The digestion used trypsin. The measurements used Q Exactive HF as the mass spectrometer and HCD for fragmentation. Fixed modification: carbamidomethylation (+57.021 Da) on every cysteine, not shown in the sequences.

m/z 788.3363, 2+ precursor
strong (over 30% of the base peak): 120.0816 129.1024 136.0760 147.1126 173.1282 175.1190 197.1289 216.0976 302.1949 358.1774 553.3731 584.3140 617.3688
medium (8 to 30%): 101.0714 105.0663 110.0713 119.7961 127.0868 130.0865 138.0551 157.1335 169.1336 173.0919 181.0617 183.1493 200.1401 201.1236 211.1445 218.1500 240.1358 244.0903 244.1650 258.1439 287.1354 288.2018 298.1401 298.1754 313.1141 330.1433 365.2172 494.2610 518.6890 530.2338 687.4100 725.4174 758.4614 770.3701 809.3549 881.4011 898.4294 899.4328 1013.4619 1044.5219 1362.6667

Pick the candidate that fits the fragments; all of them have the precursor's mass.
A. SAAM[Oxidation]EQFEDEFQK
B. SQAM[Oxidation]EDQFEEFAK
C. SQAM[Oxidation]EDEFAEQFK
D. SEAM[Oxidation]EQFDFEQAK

Candidate B: SQAM[Oxidation]EDQFEEFAK. Matches (b and y ions) = 1 for A, 9 for B, 5 for C and 2 for D.

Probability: 0.99
Peak labels:
129.1024,y1-H2O
147.1126,y1
216.0976,b2
120.0816,imm F
494.2610,y4
365.2172,y3
287.1354,b3
101.0714,imm Q
130.0865,y1-NH3
218.1500,y2
201.1236,y2-NH3
898.4294,y7
1013.4619,y8
881.4011,y7-NH3
200.1401,y2-H2O
770.3701,y6